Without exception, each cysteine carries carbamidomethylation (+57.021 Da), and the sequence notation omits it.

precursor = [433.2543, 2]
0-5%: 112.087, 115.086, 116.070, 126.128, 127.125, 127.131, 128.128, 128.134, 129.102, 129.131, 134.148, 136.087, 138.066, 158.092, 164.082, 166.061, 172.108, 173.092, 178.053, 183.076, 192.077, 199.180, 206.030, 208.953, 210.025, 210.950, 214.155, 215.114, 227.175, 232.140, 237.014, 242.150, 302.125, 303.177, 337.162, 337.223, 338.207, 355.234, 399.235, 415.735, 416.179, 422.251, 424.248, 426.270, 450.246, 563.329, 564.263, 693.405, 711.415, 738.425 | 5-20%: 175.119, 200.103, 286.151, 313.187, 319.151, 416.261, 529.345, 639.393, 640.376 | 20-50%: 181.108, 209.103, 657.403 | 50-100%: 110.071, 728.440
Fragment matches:
175.119	y1
232.140	y2
303.177	y3
416.261	y4
529.345	y5
657.403	y6
728.440	y7
209.103	b2
337.162	b3
450.246	b4
563.329	b5
158.092	y1-17
215.114	y2-17
286.151	y3-17
399.235	y4-17
640.376	y6-17
711.415	y7-17
319.151	b3-18
181.108	a2
422.251	a4
424.248	precursor-18^2
172.108	int. AQ-28
199.180	int. II-28
200.103	int. AQ
214.155	int. QI-28
227.175	int. II
242.150	int. QI
313.187	int. AQI
355.234	int. QII
426.270	int. AQII
110.071	immonium H
112.087	immonium R-17
Putative peptide: HAQIIAGR, near certain, 99%
Mods: none; Formula: C37H64N14O10; Monoisotopic mass: 864.4930 Da; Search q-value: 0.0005; Protein: Protein deacetylase HDAC6 (Hdac6, Q9Z2V5); Taxon: Mus musculus; Precursor neutral mass: 864.494 Da

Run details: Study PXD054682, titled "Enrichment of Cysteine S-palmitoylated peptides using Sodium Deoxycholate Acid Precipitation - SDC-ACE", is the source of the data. Species listed for the study: Acyrthosiphon pisum and Mus musculus. The sample: material: tissue membrane protein fraction (pooled TMT mix of six tissues); tmt channels: kidney, heart, brain, liver, brown adipose tissue, white adipose tissue (2 replicates each), tissue mixture; extract: SDC-ACE enriched de-palmitoylated peptides; method: TMTpro labelling, high pH RP fractionation, Orbitrap Exploris 480, HCD; fraction: high pH fraction 03. Cleavage enzyme: trypsin. The experiment used HCD for fragmentation.